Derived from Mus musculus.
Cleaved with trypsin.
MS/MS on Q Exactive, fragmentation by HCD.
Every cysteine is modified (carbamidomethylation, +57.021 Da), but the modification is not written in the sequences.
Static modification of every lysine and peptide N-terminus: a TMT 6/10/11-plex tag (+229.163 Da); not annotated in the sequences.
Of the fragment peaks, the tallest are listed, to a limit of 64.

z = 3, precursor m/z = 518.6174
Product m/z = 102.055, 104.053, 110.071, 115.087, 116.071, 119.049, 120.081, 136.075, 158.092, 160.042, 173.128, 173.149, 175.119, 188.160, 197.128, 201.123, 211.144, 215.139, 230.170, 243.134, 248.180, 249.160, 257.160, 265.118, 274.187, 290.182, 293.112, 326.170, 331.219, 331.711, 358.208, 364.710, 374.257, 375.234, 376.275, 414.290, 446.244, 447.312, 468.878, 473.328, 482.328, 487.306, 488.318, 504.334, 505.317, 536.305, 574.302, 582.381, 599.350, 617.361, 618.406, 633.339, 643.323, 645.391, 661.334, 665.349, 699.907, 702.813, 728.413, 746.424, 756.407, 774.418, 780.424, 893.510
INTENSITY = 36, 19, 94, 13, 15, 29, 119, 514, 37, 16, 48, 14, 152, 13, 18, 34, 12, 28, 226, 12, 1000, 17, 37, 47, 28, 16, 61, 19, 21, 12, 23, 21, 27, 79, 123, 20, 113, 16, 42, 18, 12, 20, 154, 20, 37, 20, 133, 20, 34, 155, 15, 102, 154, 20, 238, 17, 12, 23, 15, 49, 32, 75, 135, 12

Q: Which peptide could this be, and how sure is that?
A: TDAGSLYELTVR
Reliability: firm, 99%

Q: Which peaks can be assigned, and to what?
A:
| m/z | ion |
|---|---|
| 175.119 | y1 +R |
| 274.187 | y2 +V |
| 375.234 | y3 +T |
| 488.318 | y4 +L |
| 617.361 | y5 +E |
| 780.424 | y6 +Y |
| 893.510 | y7 +L |
| 331.219 | b1 +T |
| 446.244 | b2 +D |
| 574.302 | b4 +AG |
| 661.334 | b5 +S |
| 774.418 | b6 +L |
| 158.092 | y1-NH3 |
| 257.160 | y2-NH3 |
| 358.208 | y3-NH3 |
| 599.350 | y5-H2O |
| 643.323 | b5-H2O |
| 756.407 | b6-H2O |
| 633.339 | a5 |
| 746.424 | a6 |
| 173.128 | int SL-CO |
| 197.128 | int LT-H2O |
| 201.123 | int SL |
| 215.139 | int LT |
| 243.134 | int EL |
| 265.118 | int YE-CO |
| 293.112 | int YE |
| 102.055 | imm. E |
| 136.075 | imm. Y |
| 230.170 | intact tag |

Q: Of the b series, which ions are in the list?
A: b1, b2, b4, b5 and b6.